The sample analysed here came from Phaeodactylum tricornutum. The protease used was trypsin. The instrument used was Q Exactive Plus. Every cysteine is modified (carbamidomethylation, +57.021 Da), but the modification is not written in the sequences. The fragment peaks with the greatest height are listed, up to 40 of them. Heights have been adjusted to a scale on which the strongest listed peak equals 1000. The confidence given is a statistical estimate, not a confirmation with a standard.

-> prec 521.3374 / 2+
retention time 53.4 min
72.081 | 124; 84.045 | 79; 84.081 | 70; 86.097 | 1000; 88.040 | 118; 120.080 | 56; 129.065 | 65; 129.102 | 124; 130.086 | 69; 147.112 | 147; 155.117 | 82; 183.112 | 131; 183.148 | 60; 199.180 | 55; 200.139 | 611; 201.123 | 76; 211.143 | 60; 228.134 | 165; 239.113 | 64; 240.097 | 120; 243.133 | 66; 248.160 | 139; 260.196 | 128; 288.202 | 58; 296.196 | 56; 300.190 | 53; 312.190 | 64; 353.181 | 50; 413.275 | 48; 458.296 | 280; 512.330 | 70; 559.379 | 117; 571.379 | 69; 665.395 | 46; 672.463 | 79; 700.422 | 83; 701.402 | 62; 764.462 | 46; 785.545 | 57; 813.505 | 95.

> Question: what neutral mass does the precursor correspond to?
1040.660 Da, from (m/z − 1.00728) × 2.

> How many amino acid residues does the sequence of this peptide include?
9 residues.

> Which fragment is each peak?
147.112 (y1 +K) | 260.196 (y2 +L) | 559.379 (y5 +SLV) | 672.463 (y6 +I) | 785.545 (y7 +I) | 129.102 (y1-H2O) | 130.086 (y1-NH3) | 239.113 (b2-H2O) | 240.097 (b2-NH3) | 353.181 (b3-NH3) | 665.395 (b6-H2O) | 764.462 (b7-H2O) | 512.330 (precursor-H2O++) | 183.112 (int IS-H2O) | 201.123 (int IS) | 300.190 (int SLV) | 413.275 (int ISLV) | 72.081 (imm(V)) | 84.045 (imm(Q-NH3)) | 84.081 (imm(K-NH3)) | 86.097 (imm(L/I))

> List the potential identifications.
QQIISLVLK - firm, 99%